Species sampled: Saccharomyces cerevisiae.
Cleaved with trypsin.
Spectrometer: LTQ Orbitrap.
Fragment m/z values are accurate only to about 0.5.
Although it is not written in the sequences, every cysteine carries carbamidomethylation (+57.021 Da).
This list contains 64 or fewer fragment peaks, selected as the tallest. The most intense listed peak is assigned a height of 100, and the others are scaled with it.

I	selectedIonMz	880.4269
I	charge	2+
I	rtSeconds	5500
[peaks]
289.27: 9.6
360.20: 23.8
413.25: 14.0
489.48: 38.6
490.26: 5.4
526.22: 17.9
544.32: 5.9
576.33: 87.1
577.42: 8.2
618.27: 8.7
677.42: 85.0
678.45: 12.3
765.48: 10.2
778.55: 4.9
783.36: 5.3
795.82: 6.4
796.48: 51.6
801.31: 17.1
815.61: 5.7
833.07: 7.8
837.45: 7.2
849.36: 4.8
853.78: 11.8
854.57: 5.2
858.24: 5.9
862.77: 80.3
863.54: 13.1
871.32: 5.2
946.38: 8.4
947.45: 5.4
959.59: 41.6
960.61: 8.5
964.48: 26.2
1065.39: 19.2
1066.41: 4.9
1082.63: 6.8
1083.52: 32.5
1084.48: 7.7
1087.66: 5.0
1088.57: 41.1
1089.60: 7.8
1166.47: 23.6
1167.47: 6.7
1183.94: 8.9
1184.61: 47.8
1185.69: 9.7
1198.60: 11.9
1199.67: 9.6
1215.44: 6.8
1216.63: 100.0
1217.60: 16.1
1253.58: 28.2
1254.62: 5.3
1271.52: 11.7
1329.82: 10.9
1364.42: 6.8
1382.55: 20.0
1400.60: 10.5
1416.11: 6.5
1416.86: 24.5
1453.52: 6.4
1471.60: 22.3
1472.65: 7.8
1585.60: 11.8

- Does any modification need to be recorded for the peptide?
  Affirmative: a heavy SILAC label on R15.

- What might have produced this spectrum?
  * DDISIQEYLTSEANR[Label:13C(6)] [98%]

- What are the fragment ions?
  b4-H2O 413.25
b5-H2O 526.22
b5 544.32
y13^2 765.48
y7-H2O 778.55
b7-H2O 783.36
y7 796.48
b7 801.31
b8-H2O 946.38
y8 959.59
y8 isotope 960.61
b8 964.48
y9 1088.57
y9 isotope 1089.60
y10-H2O 1198.60
y10-H2O isotope 1199.67
y10 1216.63
y10 isotope 1217.60
y11 1329.82
y12 1416.86

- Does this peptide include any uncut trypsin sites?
  None were missed.

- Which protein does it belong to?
  Acetyl-CoA carboxylase (ACC1, Q00955), residues 1349 to 1363.

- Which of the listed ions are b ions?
  b5, b7 and b8.